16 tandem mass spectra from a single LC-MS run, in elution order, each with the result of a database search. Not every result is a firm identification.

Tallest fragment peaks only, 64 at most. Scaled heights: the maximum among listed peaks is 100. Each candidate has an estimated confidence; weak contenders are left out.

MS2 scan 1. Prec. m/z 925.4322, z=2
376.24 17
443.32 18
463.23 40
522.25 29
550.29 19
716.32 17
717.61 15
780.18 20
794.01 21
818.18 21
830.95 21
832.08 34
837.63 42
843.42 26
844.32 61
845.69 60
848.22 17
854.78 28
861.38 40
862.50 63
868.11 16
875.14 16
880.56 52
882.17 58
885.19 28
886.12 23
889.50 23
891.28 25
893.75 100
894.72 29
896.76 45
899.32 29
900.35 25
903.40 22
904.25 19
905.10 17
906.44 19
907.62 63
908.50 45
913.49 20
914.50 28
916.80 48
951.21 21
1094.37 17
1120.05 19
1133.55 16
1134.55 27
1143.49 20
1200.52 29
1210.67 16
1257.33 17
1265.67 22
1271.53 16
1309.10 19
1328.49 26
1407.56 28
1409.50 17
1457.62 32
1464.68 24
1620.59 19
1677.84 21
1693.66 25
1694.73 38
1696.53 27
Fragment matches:
443.32: y4
1143.49: y9
1200.52: y10
1328.49: y11
1457.62: y12
522.25: b2
1407.56: b9
1464.68: b10
916.80: precursor-18^2+
Call: (+229.16)-YEQGTGC(+125.05)WQGPNR 90%
Protein match: Glucosidase 2 subunit beta (Prkcsh, O08795)
Residues whose order the peaks leave open: T5-Q9, P11-R13

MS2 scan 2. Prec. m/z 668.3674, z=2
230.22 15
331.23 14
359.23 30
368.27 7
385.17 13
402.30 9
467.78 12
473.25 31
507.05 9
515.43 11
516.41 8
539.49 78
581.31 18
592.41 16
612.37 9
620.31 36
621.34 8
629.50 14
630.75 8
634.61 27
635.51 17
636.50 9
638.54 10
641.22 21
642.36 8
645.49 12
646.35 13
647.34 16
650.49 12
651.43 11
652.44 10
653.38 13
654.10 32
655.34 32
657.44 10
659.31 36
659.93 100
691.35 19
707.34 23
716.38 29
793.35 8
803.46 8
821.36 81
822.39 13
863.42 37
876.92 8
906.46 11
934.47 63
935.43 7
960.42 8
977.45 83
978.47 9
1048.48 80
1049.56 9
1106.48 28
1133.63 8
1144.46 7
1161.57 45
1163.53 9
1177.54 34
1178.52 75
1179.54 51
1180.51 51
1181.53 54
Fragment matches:
402.30: y3
515.43: y4
716.38: y6
863.42: y7
977.45: y8
359.23: b1
473.25: b2
620.31: b3
707.34: b4
821.36: b5
934.47: b6
1048.48: b7
1161.57: b8
385.17: y3-17
612.37: y5-17
960.42: y8-17
803.46: b5-18
1144.46: b8-17
331.23: a1
592.41: a3
793.35: a5
906.46: a6
1133.63: a8
659.31: precursor-18^2+
621.34: b3 M+1
822.39: b5 M+1
935.43: b6 M+1
978.47: y8 M+1
1049.56: b7 M+1
Call: (+229.16)-ENFSNINLR 99%
Protein match: Supervillin (Svil, Q8K4L3)
Residues whose order the peaks leave open: none

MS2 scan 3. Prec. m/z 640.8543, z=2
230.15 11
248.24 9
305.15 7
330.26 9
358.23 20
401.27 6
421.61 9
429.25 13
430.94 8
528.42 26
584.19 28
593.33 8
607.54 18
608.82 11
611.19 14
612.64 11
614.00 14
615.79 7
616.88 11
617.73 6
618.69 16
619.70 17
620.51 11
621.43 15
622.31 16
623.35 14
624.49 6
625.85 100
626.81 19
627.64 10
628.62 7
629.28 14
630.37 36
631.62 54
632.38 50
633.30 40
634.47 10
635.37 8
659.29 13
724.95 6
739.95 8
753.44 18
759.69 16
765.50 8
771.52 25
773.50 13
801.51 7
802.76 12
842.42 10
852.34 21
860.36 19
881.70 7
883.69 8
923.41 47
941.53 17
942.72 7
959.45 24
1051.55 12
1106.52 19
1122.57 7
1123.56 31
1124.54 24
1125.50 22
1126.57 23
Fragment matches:
622.31: y5
753.44: y6
852.34: y7
923.41: y8
358.23: b1
429.25: b2
528.42: b3
659.29: b4
773.50: b5
860.36: b6
959.45: b7
1106.52: b8
305.15: y2-17
842.42: b6-18
941.53: b7-18
330.26: a1
401.27: a2
631.62: precursor-18^2+
942.72: b7-18 M+1
Call: (+229.16)-QAVMNSVFR 99%
Protein match: RNA-binding protein 7 (Rbm7, Q9CQT2)
Residues whose order the peaks leave open: none

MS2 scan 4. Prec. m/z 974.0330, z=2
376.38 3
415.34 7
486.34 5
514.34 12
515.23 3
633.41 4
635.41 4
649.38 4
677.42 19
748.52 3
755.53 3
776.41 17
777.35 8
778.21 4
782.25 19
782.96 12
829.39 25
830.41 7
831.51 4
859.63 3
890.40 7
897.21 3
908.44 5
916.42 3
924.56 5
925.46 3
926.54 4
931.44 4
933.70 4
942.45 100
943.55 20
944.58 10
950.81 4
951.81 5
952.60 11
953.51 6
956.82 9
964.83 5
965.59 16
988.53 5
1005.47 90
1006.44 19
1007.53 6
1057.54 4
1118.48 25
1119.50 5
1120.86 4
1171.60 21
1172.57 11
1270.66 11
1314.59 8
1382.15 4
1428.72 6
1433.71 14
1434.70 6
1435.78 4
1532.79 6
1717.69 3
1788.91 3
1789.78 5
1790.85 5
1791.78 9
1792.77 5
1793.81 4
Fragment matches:
633.41: y6
829.39: y8
942.45: y9
1057.54: y10
1171.60: y11
1270.66: y12
1433.71: y13
1532.79: y14
514.34: b3
677.42: b4
776.41: b5
890.40: b6
1005.47: b7
1118.48: b8
1314.59: b10
1428.72: b11
924.56: y9-18
988.53: b7-17
486.34: a3
649.38: a4
748.52: a5
515.23: b3 M+1
777.35: b5 M+1
830.41: y8 M+1
943.55: y9 M+1
1006.44: b7 M+1
1119.50: b8 M+1
1172.57: y11 M+1
1434.70: y13 M+1
Call: (+229.16)-GQVYVNDLPVNSGVTR 99%
Protein match: Glycoprotein integral membrane protein 1 (Ginm1, Q91WR6)
Residues whose order the peaks leave open: G1-Q2, P9-V10, S12-R16

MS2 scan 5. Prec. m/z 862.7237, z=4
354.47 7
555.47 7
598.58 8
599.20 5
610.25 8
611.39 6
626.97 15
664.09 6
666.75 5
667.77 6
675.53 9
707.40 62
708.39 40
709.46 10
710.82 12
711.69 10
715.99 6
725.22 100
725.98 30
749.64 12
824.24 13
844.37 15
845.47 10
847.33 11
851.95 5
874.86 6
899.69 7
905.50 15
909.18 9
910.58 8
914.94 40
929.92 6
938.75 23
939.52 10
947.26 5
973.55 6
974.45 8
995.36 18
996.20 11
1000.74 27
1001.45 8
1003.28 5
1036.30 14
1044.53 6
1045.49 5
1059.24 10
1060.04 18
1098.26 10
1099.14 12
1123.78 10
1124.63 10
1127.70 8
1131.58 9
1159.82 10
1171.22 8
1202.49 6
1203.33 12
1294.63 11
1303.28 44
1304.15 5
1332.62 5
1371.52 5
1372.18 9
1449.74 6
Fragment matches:
610.25: y6
707.40: y7
354.47: y7^2+
844.37: y8
973.55: y9
1044.53: y10
1131.58: y11
1000.74: y19^2+
910.58: b6
598.58: b9^2+
626.97: b10^2+
675.53: b11^2+
725.22: b12^2+
824.24: b14^2+
938.75: b16^2+
995.36: b17^2+
1059.24: b18^2+
1123.78: b19^2+
1371.52: b24^2+
914.94: b24^3+
845.47: y8 M+1
1045.49: y10 M+1
Call: (+229.16)-VRVPTQPTSGPVPTTQIQEASAEHPPAVAPR 99%
Protein match: NADH dehydrogenase (Ubiquinone) flavoprotein 3 (Ndufv3, Q91WP8)
Residues whose order the peaks leave open: V1-Q6, P7-S9, P13-T14, T15-Q16, P26-R31

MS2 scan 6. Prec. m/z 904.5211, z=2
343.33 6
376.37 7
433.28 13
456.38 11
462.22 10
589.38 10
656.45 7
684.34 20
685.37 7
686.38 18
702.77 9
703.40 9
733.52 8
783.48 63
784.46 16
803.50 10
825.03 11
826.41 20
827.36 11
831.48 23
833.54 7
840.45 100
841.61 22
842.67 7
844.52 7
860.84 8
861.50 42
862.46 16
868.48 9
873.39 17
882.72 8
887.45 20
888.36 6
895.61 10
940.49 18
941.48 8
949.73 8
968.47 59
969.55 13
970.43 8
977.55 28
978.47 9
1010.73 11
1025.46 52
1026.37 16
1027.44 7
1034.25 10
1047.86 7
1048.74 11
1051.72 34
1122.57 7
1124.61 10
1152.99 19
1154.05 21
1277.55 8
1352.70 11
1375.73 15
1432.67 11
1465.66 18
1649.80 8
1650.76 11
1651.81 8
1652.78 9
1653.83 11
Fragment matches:
376.37: y1
433.28: y2
589.38: y4
686.38: y5
783.48: y6
840.45: y7
977.55: y8
1124.61: y9
1352.70: y10
1465.66: y11
733.52: y11^2+
343.33: b1
456.38: b2
684.34: b3
831.48: b4
968.47: b5
1025.46: b6
1122.57: b7
1375.73: b10
1432.67: b11
656.45: a3
803.50: a4
940.49: a5
895.61: precursor-18^2+
685.37: b3 M+1
784.46: y6 M+1
841.61: y7 M+1
969.55: b5 M+1
978.47: y8 M+1
1026.37: b6 M+1
Call: (+229.16)-ILC(+125.05)FHGPPGVGK(+229.16) 99%
Protein match: Lon protease homolog, mitochondrial (Lonp1, Q8CGK3)
Residues whose order the peaks leave open: G9-V10

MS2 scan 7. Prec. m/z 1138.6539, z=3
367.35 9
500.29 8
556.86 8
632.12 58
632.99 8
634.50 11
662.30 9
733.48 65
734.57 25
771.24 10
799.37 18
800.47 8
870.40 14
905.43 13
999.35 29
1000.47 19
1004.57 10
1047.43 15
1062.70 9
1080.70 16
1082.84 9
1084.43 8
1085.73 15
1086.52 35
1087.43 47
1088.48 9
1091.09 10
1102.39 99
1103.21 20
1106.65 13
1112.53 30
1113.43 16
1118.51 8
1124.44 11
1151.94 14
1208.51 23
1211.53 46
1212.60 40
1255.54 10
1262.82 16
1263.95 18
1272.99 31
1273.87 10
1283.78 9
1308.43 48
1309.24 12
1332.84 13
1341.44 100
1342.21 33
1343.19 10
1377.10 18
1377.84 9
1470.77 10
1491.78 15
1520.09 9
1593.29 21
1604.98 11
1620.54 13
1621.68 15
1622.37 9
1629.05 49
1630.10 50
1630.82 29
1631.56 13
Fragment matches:
733.48: y2
367.35: y2^2+
1262.82: y5
632.12: y5^2+
1377.84: y6
1491.78: y7
1604.98: y8
1004.57: y12^2+
1102.39: y14^2+
1151.94: y15^2+
1208.51: y16^2+
1272.99: y17^2+
1308.43: y18^2+
1377.10: y19^2+
662.30: b3
799.37: b4
870.40: b5
999.35: b6
500.29: b6^2+
1112.53: b7
556.86: b7^2+
1211.53: b8
1255.54: b18^2+
1283.78: b19^2+
1341.44: b20^2+
1520.09: b21^2+
1263.95: y17-18^2+
1084.43: a7
905.43: y4 or b14^2+
734.57: y2 M+1
800.47: b4 M+1
1000.47: b6 M+1
1113.43: b7 M+1
1212.60: b8 M+1
Call: (+229.16)-GC(+125.05)FHAEIVPVTTTVLNDK(+229.16)GDK(+229.16)K(+229.16) 99%
Protein match: 3-ketoacyl-CoA thiolase B, peroxisomal (Acaa1b, Q8VCH0)
Residues whose order the peaks leave open: G1-F3, P9-V10, T11-V14

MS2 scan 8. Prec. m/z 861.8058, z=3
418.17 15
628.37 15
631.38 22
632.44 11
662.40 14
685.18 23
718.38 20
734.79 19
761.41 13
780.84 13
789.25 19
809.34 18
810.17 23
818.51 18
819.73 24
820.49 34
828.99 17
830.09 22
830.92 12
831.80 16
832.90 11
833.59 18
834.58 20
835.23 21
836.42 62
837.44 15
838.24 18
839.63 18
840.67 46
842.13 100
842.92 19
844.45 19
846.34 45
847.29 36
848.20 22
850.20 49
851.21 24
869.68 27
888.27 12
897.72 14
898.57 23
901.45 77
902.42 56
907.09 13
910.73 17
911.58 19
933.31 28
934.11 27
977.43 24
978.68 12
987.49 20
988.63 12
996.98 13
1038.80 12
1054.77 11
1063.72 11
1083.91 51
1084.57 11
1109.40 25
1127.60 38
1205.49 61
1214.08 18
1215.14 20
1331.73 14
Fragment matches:
418.17: y4
631.38: y7
718.38: y8
789.25: y9
846.34: y10
842.13: y19^2+
901.45: b7
869.68: b16^2+
1083.91: b22^2+
1205.49: b25^2+
632.44: y7 M+1
902.42: b7 M+1
Call: (+229.16)-SSTTPVVPAEGLVNGVGASGGVSGVR 60% or anything else 40%

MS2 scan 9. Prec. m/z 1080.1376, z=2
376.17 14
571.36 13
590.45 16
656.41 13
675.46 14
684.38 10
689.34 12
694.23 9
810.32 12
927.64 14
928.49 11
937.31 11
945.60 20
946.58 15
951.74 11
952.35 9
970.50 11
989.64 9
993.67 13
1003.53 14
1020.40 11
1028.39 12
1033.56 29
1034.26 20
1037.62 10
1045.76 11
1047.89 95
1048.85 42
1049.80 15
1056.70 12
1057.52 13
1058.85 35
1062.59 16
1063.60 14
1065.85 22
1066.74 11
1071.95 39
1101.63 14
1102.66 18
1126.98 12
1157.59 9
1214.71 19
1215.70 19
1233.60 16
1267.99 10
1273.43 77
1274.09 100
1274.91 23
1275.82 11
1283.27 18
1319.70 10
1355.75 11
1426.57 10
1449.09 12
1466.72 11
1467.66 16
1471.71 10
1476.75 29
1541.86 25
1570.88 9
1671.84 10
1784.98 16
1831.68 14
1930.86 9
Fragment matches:
376.17: y1
590.45: y3
689.34: y4
945.60: y6
1058.85: y7
937.31: y15^2+
656.41: b5
1101.63: b9
1214.71: b10
927.64: y6-18
970.50: b8-18
946.58: y6 M+1
Call: (+229.16)-GPSGQGQFLIQQVTLK(+229.16) 90%
Protein match: Mannosyl-oligosaccharide glucosidase (Mogs, Q80UM7)
Residues whose order the peaks leave open: P2-Q5, G6-L9, T14-L15

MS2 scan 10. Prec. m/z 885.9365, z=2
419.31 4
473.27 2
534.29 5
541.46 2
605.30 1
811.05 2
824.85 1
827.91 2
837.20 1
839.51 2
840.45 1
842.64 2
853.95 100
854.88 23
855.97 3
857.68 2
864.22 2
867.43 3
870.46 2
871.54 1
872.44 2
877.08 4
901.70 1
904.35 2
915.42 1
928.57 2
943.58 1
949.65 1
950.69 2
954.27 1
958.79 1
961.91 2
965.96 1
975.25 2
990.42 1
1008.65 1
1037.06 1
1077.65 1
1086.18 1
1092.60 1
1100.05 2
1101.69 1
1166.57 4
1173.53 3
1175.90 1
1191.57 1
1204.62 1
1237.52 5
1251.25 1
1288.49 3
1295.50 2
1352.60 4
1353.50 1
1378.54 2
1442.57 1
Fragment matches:
419.31: y3
534.29: y4
867.43: y7
1166.57: y10
1237.52: b9
1352.60: b10
877.08: precursor-18^2+
1353.50: b10 M+1
Call: (+229.16)-VM(+15.99)EGLEAFDDLMR 90%
Protein match: Prostaglandin E synthase 2 (Ptges2, Q8BWM0)
Residues whose order the peaks leave open: V1-E3, G4-E6, A7-D9, L11-R13

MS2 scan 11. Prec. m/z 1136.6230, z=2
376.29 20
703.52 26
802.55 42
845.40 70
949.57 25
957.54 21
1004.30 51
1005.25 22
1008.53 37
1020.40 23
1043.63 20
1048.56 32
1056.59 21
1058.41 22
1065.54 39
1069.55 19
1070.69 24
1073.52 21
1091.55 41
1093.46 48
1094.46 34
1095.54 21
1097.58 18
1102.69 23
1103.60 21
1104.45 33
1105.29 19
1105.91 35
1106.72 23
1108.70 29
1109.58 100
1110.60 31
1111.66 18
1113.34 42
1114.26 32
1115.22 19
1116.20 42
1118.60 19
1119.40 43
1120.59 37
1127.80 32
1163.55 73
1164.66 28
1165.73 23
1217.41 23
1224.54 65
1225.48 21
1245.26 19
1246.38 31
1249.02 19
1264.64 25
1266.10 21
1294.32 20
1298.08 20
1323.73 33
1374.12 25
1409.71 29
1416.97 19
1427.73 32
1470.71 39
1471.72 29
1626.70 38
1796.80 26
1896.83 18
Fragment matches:
376.29: y1
845.40: y5
1008.53: y6
1109.58: y7
1224.54: y8
1323.73: y9
1470.71: y10
1626.70: y12
1796.80: y14
703.52: b5
802.55: b6
949.57: b7
1048.56: b8
1163.55: b9
1264.64: b10
1427.73: b11
1896.83: b15
1409.71: b11-18
1127.80: precursor-18^2+
1110.60: y7 M+1
1164.66: b9 M+1
1225.48: y8 M+1
1471.72: y10 M+1
Call: (+229.16)-FVGLGVFVDTYPNEEK(+229.16) 99%
Protein match: VIP36-like protein (Lman2l, P59481)
Residues whose order the peaks leave open: F1-V2, G3-L4, P12-E15

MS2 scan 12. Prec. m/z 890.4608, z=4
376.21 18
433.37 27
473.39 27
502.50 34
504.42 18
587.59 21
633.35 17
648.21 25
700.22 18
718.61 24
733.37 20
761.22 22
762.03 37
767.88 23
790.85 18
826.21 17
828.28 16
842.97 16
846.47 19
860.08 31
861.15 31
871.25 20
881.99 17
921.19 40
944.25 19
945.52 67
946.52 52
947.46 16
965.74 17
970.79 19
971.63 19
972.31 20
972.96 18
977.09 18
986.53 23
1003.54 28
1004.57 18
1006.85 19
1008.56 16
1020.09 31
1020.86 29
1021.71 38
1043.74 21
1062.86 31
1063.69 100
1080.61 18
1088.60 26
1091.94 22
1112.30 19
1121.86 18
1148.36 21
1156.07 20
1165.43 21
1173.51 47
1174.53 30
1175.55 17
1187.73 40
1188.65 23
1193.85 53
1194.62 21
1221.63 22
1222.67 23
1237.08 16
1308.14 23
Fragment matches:
376.21: y1
433.37: y2
648.21: y4
1003.54: y8
502.50: y8^2+
860.08: y15^2+
1193.85: y22^2+
733.37: b4
846.47: b5
945.52: b6
1173.51: b7
921.19: b14^2+
1062.86: b17^2+
1165.43: b19^2+
1221.63: b20^2+
986.53: y8-17
1156.07: b19-18^2+
946.52: b6 M+1
1004.57: y8 M+1
1174.53: b7 M+1
Call: (+229.16)-EFVQLVC(+125.05)PDAGQQAGQVGFLNPNGSSQGK(+229.16) 90%
Protein match: Nuclear factor 1 A-type (Nfia, Q02780)
Residues whose order the peaks leave open: E1-Q4, P8-A14, G15-V17, G18-F19, P22-S25, S26-Q27

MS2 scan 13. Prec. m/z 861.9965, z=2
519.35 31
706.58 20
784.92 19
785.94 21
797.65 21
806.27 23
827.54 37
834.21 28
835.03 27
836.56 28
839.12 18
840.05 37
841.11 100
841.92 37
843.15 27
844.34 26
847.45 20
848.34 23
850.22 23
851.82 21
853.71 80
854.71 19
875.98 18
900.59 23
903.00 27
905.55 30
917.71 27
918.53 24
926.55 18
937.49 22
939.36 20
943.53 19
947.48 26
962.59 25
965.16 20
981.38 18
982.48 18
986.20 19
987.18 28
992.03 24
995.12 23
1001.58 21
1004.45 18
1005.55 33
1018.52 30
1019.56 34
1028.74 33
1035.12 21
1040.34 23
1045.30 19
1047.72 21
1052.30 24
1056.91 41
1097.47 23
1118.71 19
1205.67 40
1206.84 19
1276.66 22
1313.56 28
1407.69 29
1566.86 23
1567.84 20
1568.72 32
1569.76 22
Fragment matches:
917.71: y8
1004.45: y9
519.35: b3
806.27: b6
905.55: b7
1018.52: b8
900.59: y8-17
Call: (+229.16)-SMASLSVLFGQVVR 90%
Protein match: Mitochondrial potassium channel ATP-binding subunit (Abcb8, Q9CXJ4)
Residues whose order the peaks leave open: S1-A3, S4-L5, F9-R14

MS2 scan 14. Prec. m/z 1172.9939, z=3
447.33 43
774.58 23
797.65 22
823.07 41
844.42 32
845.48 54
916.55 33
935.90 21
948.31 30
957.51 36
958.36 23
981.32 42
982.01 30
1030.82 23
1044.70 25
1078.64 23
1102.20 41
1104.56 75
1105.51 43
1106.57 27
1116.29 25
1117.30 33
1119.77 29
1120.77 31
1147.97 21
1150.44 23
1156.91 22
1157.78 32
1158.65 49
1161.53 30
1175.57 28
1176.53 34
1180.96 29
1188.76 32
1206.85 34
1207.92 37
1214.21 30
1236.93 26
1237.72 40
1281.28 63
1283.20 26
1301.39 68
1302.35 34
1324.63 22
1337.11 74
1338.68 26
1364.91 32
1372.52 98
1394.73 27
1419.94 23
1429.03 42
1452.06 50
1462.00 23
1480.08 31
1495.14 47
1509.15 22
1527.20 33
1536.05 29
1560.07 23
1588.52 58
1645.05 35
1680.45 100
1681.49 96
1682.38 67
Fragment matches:
447.33: y2
774.58: y5
845.48: y6
916.55: y7
1044.70: y8
1157.78: y9
981.32: y14^2+
1030.82: y15^2+
1495.14: y23^2+
844.42: b5
957.51: b6
1104.56: b7
1175.57: b8
1116.29: b16^2+
1180.96: b17^2+
1236.93: b18^2+
1301.39: b19^2+
1372.52: b21^2+
1429.03: b22^2+
1536.05: b24^2+
1078.64: y16-18^2+
1419.94: b22-18^2+
1337.11: b20^2+ or y21^2+
958.36: b6 M+1
1105.51: b7 M+1
Call: (+229.16)-LGESC(+125.05)IFAPANVTSEK(+229.16)EIQAALTLAK(+229.16) 99%
Protein match: 3-hydroxyacyl-CoA dehydrogenase type-2 (Hsd17b10, O08756)
Residues whose order the peaks leave open: L1-E3, S4-C5, P9-N11, T13-K16, T23-L24, A25-K26

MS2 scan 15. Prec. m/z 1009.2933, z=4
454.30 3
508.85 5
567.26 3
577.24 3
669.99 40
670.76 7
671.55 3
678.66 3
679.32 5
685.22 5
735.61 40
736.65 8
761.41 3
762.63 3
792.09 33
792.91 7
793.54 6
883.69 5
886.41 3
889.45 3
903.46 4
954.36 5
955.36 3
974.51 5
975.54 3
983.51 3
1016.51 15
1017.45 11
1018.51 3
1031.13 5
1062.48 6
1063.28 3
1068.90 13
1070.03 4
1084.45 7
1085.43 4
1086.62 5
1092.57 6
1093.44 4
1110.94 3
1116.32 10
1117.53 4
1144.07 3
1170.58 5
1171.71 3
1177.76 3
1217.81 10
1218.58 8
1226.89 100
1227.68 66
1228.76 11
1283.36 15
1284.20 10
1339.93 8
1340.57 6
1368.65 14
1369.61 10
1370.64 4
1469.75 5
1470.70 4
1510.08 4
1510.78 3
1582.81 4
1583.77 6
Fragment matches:
679.32: y6
974.51: y9
1170.58: y11
1368.65: y13
1226.89: y24^2+
1510.08: y30^2+
903.46: b7
1016.51: b8
1582.81: b14
792.09: b14^2+
761.41: y7-17
1217.81: y24-18^2+
886.41: b7-17
735.61: y14^2+ or b13^2+
1283.36: y25^2+ or b24^2+
975.54: y9 M+1
1017.45: b8 M+1
1171.71: y11 M+1
1369.61: y13 M+1
Call: (+229.16)-AM(+15.99)QAAGQIPATALLPTMTPDGLAVTPTPVPVVGSQMTR 90%
Protein match: Splicing factor U2AF 65 kDa subunit (U2af2, P26369)
Residues whose order the peaks leave open: A1-Q7, P9-L14, P15-T25, P26-T27, P28-V29, P30-V32, G33-R38

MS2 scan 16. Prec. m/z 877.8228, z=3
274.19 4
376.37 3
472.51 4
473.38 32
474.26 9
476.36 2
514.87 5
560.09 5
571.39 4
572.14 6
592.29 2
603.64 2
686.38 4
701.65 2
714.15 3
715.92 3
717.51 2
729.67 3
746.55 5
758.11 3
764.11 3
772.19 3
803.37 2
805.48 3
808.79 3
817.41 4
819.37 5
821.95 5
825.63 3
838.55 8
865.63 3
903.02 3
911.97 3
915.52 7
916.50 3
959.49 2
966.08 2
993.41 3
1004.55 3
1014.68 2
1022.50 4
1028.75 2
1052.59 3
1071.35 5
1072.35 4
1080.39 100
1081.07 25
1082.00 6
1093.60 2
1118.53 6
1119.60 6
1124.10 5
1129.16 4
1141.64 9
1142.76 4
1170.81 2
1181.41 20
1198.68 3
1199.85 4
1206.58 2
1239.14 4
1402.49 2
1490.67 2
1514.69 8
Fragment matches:
473.38: y2
686.38: y4
817.41: y5
1118.53: y8
1490.67: y11
1141.64: b9
1198.68: b10
1080.39: b18^2+
474.26: y2 M+1
1142.76: b9 M+1
Call: (+229.16)-LTFPGGLLIGC(+125.05)SPGFMNVPK(+229.16) 99%
Protein match: Electron transfer flavoprotein-ubiquinone oxidoreductase, mitochondrial (Etfdh, Q921G7)
Residues whose order the peaks leave open: L1-I9, C11-S12, P13-F15, N17-V18, P19-K20

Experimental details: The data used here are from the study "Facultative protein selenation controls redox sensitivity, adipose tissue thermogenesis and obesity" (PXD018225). The biological source of the sample is Mus musculus. The proteins had been digested by trypsin. Instrument and fragmentation method: LTQ Orbitrap Velos, CID. The fragment scans are low resolution (about ±0.5 m/z).